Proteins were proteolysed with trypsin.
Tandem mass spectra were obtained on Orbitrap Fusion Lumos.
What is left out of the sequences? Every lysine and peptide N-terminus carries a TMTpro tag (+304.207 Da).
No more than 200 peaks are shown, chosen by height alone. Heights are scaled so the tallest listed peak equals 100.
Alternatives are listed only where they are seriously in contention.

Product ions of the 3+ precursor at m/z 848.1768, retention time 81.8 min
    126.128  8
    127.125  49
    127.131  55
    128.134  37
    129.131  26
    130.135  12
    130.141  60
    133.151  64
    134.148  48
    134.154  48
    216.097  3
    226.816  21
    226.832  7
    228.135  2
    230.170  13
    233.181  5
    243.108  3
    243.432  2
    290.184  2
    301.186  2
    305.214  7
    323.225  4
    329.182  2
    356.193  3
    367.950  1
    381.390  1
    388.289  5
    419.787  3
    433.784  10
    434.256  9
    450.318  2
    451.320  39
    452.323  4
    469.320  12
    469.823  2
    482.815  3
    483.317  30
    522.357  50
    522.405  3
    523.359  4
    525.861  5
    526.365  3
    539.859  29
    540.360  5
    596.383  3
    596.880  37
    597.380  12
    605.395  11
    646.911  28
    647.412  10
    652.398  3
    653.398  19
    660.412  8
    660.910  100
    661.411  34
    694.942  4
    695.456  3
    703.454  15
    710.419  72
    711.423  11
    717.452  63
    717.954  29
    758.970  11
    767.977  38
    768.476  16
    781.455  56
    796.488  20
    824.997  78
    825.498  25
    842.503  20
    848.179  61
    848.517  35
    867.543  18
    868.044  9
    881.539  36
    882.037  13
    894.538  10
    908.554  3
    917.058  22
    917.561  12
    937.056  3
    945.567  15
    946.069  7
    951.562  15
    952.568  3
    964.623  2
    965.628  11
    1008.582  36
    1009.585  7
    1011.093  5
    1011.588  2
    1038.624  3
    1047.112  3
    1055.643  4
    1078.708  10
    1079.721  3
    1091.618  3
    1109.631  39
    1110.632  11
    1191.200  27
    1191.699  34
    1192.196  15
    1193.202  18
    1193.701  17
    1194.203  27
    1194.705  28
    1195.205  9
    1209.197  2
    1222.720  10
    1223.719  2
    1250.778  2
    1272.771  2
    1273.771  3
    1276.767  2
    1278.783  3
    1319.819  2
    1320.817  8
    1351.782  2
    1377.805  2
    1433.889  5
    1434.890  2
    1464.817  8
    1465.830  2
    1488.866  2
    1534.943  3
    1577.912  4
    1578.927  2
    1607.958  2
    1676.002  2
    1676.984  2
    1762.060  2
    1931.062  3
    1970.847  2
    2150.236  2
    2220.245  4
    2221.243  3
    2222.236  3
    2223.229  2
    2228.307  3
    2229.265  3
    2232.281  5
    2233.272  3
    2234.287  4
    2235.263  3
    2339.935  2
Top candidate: EKVINQLTGGLAGMAK
Conf.: 99%
Could also be: n/a
Monoisotopic mass: 2541.5134 Da
Matched intensity: 78%
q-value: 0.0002
Order not shown by the fragments: none
Identified fragments: 126.128 [reporter ion]; 127.125 [reporter ion]; 127.131 [reporter ion]; 128.134 [reporter ion]; 129.131 [reporter ion]; 130.135 [reporter ion]; 130.141 [reporter ion]; 133.151 [reporter ion]; 134.148 [reporter ion]; 134.154 [reporter ion]; 216.097 [int TGG]; 228.135 [int IN]; 243.108 [int NQ]; 305.214 [intact tag]; 329.182 [int LTGG]; 356.193 [int INQ]; 433.784 [b2^2]; 434.256 [b1]; 451.320 [y1]; 452.323 [y1 13C]; 483.317 [b3^2]; 522.357 [y2]; 523.359 [y2 13C]; 539.859 [b4^2]; 540.360 [b4^2 13C]; 596.880 [b5^2]; 597.380 [b5^2 13C]; 652.398 [b6-NH3^2]; 653.398 [y3]; 660.910 [b6^2]; 661.411 [b6^2 13C]; 710.419 [y4]; 711.423 [y4 13C]; 717.452 [b7^2]; 717.954 [b7^2 13C]; 758.970 [b8-H2O^2]; 767.977 [b8^2]; 768.476 [b8^2 13C]; 781.455 [y5]; 796.488 [b9^2]; 824.997 [b10^2]; 825.498 [b10^2 13C]; 842.503 [precursor-NH3^3]; 848.179 [precursor^3]; 848.517 [precursor^3 13C]; 881.539 [b11^2]; 882.037 [b11^2 13C]; 894.538 [y6]; 917.058 [b12^2]; 917.561 [b12^2 13C]; 937.056 [b13-NH3^2]; 945.567 [b13^2]; 946.069 [b13^2 13C]; 951.562 [y7]; 952.568 [y7 13C]; 965.628 [b3]; 1008.582 [y8]; 1009.585 [y8 13C]; 1011.093 [b14^2]; 1011.588 [b14^2 13C]; 1078.708 [b4]; 1079.721 [b4 13C]; 1091.618 [y9-H2O]; 1109.631 [y9]; 1110.632 [y9 13C]; 1222.720 [y10]; 1223.719 [y10 13C]; 1320.817 [b6]; 1433.889 [b7]; 1434.890 [b7 13C]; 1464.817 [y12]; 1465.830 [y12 13C]; 1534.943 [b8]; 1577.912 [y13]; 1578.927 [y13 13C]; 1762.060 [b11]